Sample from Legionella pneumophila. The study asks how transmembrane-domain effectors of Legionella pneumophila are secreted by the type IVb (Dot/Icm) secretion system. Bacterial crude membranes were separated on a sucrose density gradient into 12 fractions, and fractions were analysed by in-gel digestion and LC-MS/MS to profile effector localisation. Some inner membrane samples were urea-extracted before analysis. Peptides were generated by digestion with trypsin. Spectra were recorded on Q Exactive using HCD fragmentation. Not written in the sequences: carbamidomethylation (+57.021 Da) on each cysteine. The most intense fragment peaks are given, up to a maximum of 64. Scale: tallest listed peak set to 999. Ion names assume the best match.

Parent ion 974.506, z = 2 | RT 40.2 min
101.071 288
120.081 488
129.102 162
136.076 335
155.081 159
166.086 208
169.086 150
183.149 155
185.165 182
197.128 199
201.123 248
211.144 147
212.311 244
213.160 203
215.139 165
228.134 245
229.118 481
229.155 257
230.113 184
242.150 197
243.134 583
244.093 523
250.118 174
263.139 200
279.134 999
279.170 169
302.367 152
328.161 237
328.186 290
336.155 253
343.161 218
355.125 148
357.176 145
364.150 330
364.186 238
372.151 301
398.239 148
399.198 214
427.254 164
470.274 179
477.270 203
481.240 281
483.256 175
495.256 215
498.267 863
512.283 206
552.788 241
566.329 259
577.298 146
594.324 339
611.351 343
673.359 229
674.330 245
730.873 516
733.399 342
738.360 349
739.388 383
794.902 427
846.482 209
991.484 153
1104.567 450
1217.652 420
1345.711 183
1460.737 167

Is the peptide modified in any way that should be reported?
No modifications to list.

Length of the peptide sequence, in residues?
Residues: 18.

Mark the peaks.
101.071 immonium Q
183.149 a2
211.144 b2
242.150 internal GAI
243.134 y2-H2O
343.161 internal DQV
357.176 internal IQD
372.151 internal QDQ
483.256 b6
552.788 b11^2+
673.359 b13^2+
730.873 b14^2+
733.399 b8
794.902 b15^2+
846.482 b9
1104.567 b11
1217.652 b12
1345.711 b13
1460.737 b14

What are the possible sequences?
1. LPSGGAIHIEEIQDQVEL (99%)

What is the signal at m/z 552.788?
m/z 552.788 is b11^2+: the first 11 residues (LPSGGAIHIEE), charge 2+.